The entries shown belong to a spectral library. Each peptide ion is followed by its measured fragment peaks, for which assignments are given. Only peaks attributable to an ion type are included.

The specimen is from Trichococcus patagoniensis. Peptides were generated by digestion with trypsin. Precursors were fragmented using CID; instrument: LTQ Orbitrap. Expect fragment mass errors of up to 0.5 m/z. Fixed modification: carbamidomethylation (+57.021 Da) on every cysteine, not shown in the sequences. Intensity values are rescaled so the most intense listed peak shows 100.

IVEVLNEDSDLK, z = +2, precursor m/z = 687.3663
212.8:7 [b2]
342.3:7 [b3]
413.1:6 [a4]
441.1:20 [b4]
554.1:46 [b5]
576.9:5 [y5]
678.4:9 [precursor-18(2+)]
706.2:17 [y6]
780.1:12 [b7-17]
820.3:100 [y7]
912.1:13 [b8]
933.4:67 [y8]
999.1:6 [b9]
1032.5:63 [y9]
1144.4:7 [y10-17]
1161.5:93 [y10]
Certainty: secure

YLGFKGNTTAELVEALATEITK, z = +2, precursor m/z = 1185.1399
662.3:19 [y6]
775.4:16 [y7]
846.3:32 [y8]
881.2:16 [b8]
945.4:45 [y18(2+)]
982.4:10 [b9]
1018.7:24 [y19(2+)]
1046.9:46 [y20(2+)]
1074.4:28 [y10]
1295.5:26 [b12]
1316.5:30 [y12]
1317.5:13 [y12 iso1]
1387.6:32 [y13]
1388.6:15 [y13 iso1]
1394.6:34 [b13]
1395.6:16 [b13 iso1]
1488.6:35 [y14]
1489.6:17 [y14 iso1]
1523.6:23 [b14]
1524.6:13 [b14 iso1]
1589.6:25 [y15]
1590.6:14 [y15 iso1]
1594.6:22 [b15]
1707.6:30 [b16]
1708.6:18 [b16 iso1]
1742.7:12 [y17-18]
1743.8:11 [y17-18 iso1]
1760.8:100 [y17]
1761.7:44 [y17 iso1]
1778.7:25 [b17]
1779.7:13 [b17 iso1]
1888.7:13 [y18]
Certainty: secure